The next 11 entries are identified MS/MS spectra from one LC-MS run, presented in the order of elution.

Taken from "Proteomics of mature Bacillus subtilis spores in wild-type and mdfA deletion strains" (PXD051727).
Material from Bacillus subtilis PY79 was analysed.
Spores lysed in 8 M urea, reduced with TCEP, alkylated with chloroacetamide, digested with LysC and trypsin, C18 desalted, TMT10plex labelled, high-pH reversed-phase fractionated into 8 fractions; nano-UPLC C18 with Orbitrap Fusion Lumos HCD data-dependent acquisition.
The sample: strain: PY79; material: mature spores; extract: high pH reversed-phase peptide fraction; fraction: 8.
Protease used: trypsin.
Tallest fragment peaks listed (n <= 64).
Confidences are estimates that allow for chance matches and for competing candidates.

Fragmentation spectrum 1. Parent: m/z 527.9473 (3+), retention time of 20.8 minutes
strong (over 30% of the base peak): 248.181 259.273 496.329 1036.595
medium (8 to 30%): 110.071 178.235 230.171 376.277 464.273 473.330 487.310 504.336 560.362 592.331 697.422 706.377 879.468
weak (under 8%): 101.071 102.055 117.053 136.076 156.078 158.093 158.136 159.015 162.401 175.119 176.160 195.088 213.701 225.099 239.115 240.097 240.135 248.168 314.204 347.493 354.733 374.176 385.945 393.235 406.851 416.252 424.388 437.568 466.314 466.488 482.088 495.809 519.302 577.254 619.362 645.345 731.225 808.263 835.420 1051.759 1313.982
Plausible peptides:
  (+229.16)-YAQNEQDQK(+229.16) - 99%
Explained intensity: 20% | Taxon: Bacillus subtilis | Stretches of unproven order: none
Assignments: 230.17 intact tag, 376.28 y_1, 592.33 b_3, 706.38 b_4, 487.31 y_2-NH3, 464.27 b_2, 504.34 y_2, 619.36 y_3, 393.24 b_1, 835.42 b_5, 136.08 immonium Y, 102.06 immonium E, 101.07 immonium Q

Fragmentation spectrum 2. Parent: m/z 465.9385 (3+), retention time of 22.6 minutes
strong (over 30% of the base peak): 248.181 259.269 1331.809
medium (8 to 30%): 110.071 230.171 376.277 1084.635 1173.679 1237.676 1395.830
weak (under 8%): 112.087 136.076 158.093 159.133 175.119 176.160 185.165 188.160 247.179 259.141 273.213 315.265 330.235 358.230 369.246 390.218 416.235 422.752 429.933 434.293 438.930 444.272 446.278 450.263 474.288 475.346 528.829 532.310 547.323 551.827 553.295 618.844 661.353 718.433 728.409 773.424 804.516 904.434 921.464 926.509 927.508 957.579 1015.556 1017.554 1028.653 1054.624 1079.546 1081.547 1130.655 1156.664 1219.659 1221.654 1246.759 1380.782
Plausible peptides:
  (+229.16)-RYEENVK(+229.16) - 90%
Explained intensity: 10% | Taxon: Bacillus subtilis | Stretches of unproven order: R1-E3, E4-N5
Assignments: 230.17 intact tag, 376.28 y_1, 921.46 b_5, 718.43 y_4, 475.35 y_2, 136.08 immonium Y, 661.35 b_3-NH3, 532.31 b_2-NH3, 904.43 b_5-NH3, 112.09 immonium R-NH3

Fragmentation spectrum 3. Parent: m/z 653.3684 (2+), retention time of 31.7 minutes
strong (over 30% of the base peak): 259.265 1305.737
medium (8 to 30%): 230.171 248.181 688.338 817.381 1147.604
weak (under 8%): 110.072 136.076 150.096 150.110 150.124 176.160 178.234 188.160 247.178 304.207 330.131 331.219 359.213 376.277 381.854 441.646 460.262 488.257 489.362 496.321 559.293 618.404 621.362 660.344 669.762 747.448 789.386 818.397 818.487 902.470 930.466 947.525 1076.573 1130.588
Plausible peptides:
  (+229.16)-EEAEELK(+229.16) - 99%
Explained intensity: 46% | Taxon: Bacillus subtilis | Stretches of unproven order: none
Assignments: 1305.74 parent, 230.17 intact tag, 817.38 b_5, 688.34 b_4, 376.28 y_1, 488.26 b_2, 359.21 b_1, 489.36 y_2, 331.22 a_1, 930.47 b_6, 818.49 y_5, 559.29 b_3, 660.34 a_4, 947.53 y_6, 618.40 y_3, 789.39 a_5, 460.26 a_2, 747.45 y_4, 902.47 a_6, 330.13 internal EAE

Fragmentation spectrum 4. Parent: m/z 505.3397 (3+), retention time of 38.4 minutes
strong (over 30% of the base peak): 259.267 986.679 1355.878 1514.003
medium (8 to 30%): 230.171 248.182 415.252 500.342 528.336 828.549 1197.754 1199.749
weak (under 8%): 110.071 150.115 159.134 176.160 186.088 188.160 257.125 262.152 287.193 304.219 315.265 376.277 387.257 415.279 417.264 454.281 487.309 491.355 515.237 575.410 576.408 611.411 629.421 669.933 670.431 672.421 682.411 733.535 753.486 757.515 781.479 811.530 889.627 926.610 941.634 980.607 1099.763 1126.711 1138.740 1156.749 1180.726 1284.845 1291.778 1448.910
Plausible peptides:
  (+229.16)-GQIPGVK(+229.16)K(+229.16) - 99%
Explained intensity: 39% | Stretches of unproven order: none
Assignments: 1514.00 parent, 986.68 y_5, 230.17 intact tag, 415.25 b_2, 528.34 b_3, 500.34 a_3, 376.28 y_1, 387.26 a_2, 287.19 b_1, 889.63 y_4, 1099.76 y_6, 781.48 b_6, 682.41 b_5, 733.54 y_2, 611.41 internal PGVK(+229.16), 1138.74 b_7, 753.49 a_6

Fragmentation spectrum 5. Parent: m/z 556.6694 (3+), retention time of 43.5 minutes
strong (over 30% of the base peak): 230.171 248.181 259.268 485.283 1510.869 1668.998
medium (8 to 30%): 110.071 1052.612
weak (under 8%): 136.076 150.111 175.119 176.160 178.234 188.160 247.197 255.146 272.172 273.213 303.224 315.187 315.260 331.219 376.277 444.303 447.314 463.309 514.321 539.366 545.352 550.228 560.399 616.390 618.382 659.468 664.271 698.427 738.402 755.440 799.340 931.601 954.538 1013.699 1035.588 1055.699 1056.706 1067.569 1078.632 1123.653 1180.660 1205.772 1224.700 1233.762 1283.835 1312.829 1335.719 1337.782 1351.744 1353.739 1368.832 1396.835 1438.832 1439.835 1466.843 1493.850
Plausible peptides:
  (+229.16)-TITAPYK(+229.16)YPR - 90%
Explained intensity: 21% | Taxon: Bacillus subtilis | Stretches of unproven order: P5-K7
Assignments: 230.17 intact tag, 1052.61 y_6, 616.39 b_4, 1233.76 b_7, 136.08 immonium Y, 1224.70 y_8, 545.35 b_3, 175.12 y_1, 331.22 b_1, 444.30 b_2, 1337.78 y_9, 255.15 y_2-NH3, 1123.65 y_7, 1368.83 a_8, 272.17 y_2, 1035.59 y_6-NH3, 1205.77 a_7, 1396.84 b_8, 303.22 a_1

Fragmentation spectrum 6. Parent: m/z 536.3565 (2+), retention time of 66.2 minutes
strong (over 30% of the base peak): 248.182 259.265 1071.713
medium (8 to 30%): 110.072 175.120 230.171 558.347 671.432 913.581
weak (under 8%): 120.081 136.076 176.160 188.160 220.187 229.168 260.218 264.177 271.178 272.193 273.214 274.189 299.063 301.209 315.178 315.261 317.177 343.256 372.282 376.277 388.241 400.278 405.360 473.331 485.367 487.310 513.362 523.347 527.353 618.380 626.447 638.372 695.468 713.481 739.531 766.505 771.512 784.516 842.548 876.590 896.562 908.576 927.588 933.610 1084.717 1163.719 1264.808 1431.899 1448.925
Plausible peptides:
  (+229.16)-ASVALLLR - 90%
Explained intensity: 30% | Taxon: Bacillus subtilis | Stretches of unproven order: none
Assignments: 1071.71 parent, 230.17 intact tag, 671.43 b_5, 175.12 y_1, 558.35 b_4, 784.52 b_6, 487.31 b_3, 271.18 y_2-NH3, 301.21 b_1, 771.51 y_7, 766.51 b_6-H2O, 273.21 a_1, 388.24 b_2, 527.35 parent-H2O(2+)

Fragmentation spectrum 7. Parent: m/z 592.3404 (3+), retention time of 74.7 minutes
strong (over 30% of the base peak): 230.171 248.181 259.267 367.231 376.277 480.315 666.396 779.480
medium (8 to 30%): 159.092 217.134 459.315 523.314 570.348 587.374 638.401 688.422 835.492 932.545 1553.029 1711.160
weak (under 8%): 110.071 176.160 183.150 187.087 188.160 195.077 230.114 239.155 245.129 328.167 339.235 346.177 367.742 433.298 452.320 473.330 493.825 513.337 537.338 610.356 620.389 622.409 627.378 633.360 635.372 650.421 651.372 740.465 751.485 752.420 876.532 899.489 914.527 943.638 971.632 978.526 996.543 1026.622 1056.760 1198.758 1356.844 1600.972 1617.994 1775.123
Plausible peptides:
  (+229.16)-HLWLPFTQM(+15.99)K(+229.16) - 99%
Explained intensity: 61% | Taxon: Bacillus subtilis | Stretches of unproven order: none
Assignments: 666.40 b_3, 480.32 b_2, 779.48 b_4, 230.17 intact tag, 367.23 b_1, 376.28 y_1, 459.32 y_2-CH4SO, 638.40 a_3, 688.42 y_4-CH4SO, 159.09 immonium W, 587.37 y_3-CH4SO, 217.13 internal PF-CO, 523.31 y_2, 932.55 y_6-CH4SO, 835.49 y_5-CH4SO, 752.42 y_4, 245.13 internal PF, 751.49 a_4, 651.37 y_3, 110.07 immonium H, 339.24 a_1, 452.32 a_2, 328.17 internal PFT-H2O, 876.53 b_5, 633.36 y_3-H2O, 978.53 y_6-H2O, 996.54 y_6, 346.18 internal PFT, 230.11 internal TQ, 899.49 y_5

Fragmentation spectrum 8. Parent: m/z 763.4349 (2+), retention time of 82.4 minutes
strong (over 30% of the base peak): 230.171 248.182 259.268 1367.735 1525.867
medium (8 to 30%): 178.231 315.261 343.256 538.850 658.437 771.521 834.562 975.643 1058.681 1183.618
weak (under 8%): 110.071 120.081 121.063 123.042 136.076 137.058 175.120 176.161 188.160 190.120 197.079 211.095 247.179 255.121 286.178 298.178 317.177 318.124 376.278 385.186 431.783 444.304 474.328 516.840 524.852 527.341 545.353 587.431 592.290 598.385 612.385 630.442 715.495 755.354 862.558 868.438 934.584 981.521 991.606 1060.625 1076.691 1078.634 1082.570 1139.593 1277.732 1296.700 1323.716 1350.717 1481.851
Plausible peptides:
  (+229.16)-ITTLLYGSLC(+57.02)R - 99%
Explained intensity: 38% | Taxon: Bacillus subtilis | Stretches of unproven order: L9-C10
Assignments: 1525.87 parent, 230.17 intact tag, 1183.62 y_10, 771.52 b_5, 658.44 b_4, 315.26 a_1, 343.26 b_1, 545.35 b_3, 318.12 y_2-NH3, 175.12 y_1, 981.52 y_8, 868.44 y_7, 136.08 immonium Y, 444.30 b_2, 1082.57 y_9, 755.35 y_6, 934.58 b_6, 991.61 b_7, 1060.63 b_8-H2O, 592.29 y_5, 630.44 a_4, 527.34 b_3-H2O, 1078.63 b_8

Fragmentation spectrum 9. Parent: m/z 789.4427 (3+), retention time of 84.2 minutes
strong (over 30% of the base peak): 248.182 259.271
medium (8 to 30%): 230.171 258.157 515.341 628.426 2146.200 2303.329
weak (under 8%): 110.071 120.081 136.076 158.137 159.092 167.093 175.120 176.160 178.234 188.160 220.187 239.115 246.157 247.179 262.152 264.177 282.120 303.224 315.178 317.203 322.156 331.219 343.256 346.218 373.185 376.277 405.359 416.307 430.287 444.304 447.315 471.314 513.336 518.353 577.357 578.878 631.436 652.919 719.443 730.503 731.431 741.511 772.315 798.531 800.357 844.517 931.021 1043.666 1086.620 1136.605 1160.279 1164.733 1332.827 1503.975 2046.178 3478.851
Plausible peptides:
  (+229.16)-TIALLGLSFK(+229.16)PNTDDM(+15.99)R - 90%
Explained intensity: 25% | Taxon: Bacillus subtilis | Stretches of unproven order: L7-D15
Assignments: 230.17 intact tag, 258.16 y_2-CH4SO, 515.34 b_3, 628.43 b_4, 331.22 b_1, 800.36 y_7-CH4SO, 175.12 y_1, 798.53 b_6, 444.30 b_2, 322.16 y_2, 741.51 b_5, 120.08 immonium F, 373.19 y_3-CH4SO, 303.22 a_1, 416.31 a_2

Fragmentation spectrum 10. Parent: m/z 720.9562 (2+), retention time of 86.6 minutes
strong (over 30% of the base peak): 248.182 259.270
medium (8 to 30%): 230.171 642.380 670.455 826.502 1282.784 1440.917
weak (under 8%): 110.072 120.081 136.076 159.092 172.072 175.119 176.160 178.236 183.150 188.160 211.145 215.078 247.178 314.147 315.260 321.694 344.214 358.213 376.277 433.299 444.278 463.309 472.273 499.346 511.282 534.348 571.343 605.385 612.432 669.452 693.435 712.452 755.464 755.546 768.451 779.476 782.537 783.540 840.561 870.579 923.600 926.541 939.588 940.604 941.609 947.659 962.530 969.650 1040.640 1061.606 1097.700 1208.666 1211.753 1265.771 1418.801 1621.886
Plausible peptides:
  (+229.16)-NQVAIALTLLR - 90%
Explained intensity: 25% | Taxon: Bacillus subtilis | Stretches of unproven order: none
Assignments: 1440.92 parent, 230.17 intact tag, 826.50 b_6, 642.38 b_4, 175.12 y_1, 755.46 b_5, 472.27 b_2, 870.58 y_8, 344.21 b_1, 571.34 b_3, 1097.70 y_10, 969.65 y_9, 939.59 b_7, 1040.64 b_8, 444.28 a_2, 712.45 parent-NH3(2+)

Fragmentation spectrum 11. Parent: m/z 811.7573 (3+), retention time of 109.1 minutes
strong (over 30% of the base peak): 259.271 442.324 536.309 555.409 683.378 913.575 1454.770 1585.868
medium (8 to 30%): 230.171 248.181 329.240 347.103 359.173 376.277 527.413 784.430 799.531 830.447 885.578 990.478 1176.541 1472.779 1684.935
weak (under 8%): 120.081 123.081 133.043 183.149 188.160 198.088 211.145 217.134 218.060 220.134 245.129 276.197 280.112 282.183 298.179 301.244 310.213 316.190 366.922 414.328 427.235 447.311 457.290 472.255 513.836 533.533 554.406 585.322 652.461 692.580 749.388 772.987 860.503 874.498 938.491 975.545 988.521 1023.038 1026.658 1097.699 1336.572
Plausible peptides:
  (+229.16)-VIIPFNIAC(+57.02)GEC(+57.02)FFC(+57.02)K(+229.16) - 99%
Explained intensity: 63% | Taxon: Bacillus subtilis | Stretches of unproven order: G10-E11
Assignments: 555.41 b_3, 913.58 b_6, 442.32 b_2, 683.38 y_3, 536.31 y_2, 799.53 b_5, 230.17 intact tag, 359.17 internal PFN, 376.28 y_1, 990.48 y_5, 830.45 y_4, 329.24 b_1, 347.10 internal C(+57.02)GE, 527.41 a_3, 1176.54 y_7, 885.58 a_6, 1336.57 y_8, 1097.70 b_8, 652.46 b_4, 1026.66 b_7, 133.04 immonium C(cam), 183.15 internal IP-CO, 301.24 a_1, 120.08 immonium F, 211.15 internal IP, 414.33 a_2, 245.13 internal PF, 218.06 internal C(+57.02)G, 472.26 internal IPFN, 217.13 internal PF-CO